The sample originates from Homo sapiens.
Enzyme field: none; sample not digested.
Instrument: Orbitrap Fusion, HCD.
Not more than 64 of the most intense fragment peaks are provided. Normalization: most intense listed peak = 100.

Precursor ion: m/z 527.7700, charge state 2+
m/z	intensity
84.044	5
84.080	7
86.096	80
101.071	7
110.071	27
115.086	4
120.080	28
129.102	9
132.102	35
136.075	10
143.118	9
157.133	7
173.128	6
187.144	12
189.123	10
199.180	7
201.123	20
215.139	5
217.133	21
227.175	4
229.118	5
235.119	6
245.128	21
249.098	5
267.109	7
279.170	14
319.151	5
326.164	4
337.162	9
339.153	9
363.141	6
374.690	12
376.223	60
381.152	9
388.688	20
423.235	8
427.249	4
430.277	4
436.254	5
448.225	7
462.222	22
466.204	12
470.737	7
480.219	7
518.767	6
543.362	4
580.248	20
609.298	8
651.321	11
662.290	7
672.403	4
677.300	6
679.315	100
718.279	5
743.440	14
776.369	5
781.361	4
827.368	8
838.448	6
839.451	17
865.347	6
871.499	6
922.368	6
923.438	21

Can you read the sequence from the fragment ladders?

The precursor m/z of 527.7700 at charge 2+ translates to a neutral mass of 1053.525 Da.

Take water plus a proton (19.018) as the start and read the y series from the C-terminus:
y1 132.102: +113.084 = L/I
y2 279.170: +147.068 = F
y3 376.223: +97.053 = P
Delta (MH+ - last y): 678.31 = residues not identified by this step

b ladder, starting at 1.007 for a proton, read from the N-terminus:
b? 337.162: +336.155 = residues not identified by this step
b? 466.204: +129.042 = E
b? 580.248: +114.044 = N
b? 679.315: +99.067 = V
b? 776.369: +97.054 = P
b? 923.438: +147.069 = F
Remaining mass between the last b ion and MH+ - H2O: 113.08 = L/I

These singly charged ions give only part of the sequence: [336.155]ENVPFL. Leu and Ile weigh the same, so both are written L.

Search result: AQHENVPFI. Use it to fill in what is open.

336.155: AQH, 336.155 by calculation
Total: 1053.524 Da calculated, 1053.525 Da from the precursor.

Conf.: 0.99
Peaks accounted for: b6 = 679.315, Imm-L/I = 86.096, y3 = 376.223, y1 = 132.102, Imm-F = 120.080, Imm-H = 110.071, b8^2 = 462.222, b8 = 923.438, internal PF-28 = 217.133, internal PF = 245.128, b5 = 580.248, b7^2 = 388.688, y2 = 279.170, b4 = 466.204, a6 = 651.321, b3 = 337.162, internal HEN = 381.152, b6-17 = 662.290, internal HE = 267.109, internal HENV = 480.219, Imm-Q = 101.071, precursor-18^2 = 518.767, internal HEN-18 = 363.141, b7 = 776.369, b3-18 = 319.151, internal HE-18 = 249.098, Imm-E-18 = 84.044